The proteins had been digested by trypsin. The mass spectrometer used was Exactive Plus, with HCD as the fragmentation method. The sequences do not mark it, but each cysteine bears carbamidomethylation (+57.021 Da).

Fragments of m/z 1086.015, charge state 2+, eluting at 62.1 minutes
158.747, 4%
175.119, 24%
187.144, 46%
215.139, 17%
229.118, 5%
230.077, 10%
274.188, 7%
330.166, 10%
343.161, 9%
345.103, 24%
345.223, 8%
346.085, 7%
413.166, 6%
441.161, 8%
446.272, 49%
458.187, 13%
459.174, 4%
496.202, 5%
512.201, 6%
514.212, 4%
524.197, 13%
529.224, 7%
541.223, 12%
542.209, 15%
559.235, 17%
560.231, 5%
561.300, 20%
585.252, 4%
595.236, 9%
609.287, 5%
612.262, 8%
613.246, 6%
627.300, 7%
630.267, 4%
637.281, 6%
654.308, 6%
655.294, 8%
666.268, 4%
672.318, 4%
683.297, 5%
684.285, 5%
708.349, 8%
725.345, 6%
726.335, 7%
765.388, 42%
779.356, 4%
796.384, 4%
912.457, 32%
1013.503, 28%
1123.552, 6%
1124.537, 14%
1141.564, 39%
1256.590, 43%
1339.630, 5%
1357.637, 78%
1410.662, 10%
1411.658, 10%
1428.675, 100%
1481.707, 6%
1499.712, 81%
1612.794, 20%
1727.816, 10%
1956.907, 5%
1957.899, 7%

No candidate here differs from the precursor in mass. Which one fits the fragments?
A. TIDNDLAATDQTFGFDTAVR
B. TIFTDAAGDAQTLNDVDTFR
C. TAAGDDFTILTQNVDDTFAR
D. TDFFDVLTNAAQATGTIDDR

The peptide is TIDNDLAATDQTFGFDTAVR (A).

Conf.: 99%
Fragment matches: 175.119 y1, 187.144 a2, 215.139 b2, 229.118 internal-ID, 230.077 internal-DN, 274.188 y2, 330.166 b3, 343.161 internal-IDN, 345.103 internal-DND, 345.223 y3, 446.272 y4, 458.187 internal-IDND, 541.223 b5-H2O, 542.209 b5-NH3, 559.235 b5, 561.300 y5, 654.308 b6-H2O, 655.294 b6-NH3, 672.318 b6, 725.345 b7-H2O, 726.335 b7-NH3, 765.388 y7, 796.384 b8-H2O, 912.457 y8, 1013.503 y9, 1123.552 y10-H2O, 1124.537 y10-NH3, 1141.564 y10, 1256.590 y11, 1339.630 y12-H2O, 1357.637 y12, 1410.662 y13-H2O, 1411.658 y13-NH3, 1428.675 y13, 1481.707 y14-H2O, 1499.712 y14, 1612.794 y15, 1727.816 y16, 1956.907 y18, 1957.899 y18 M+1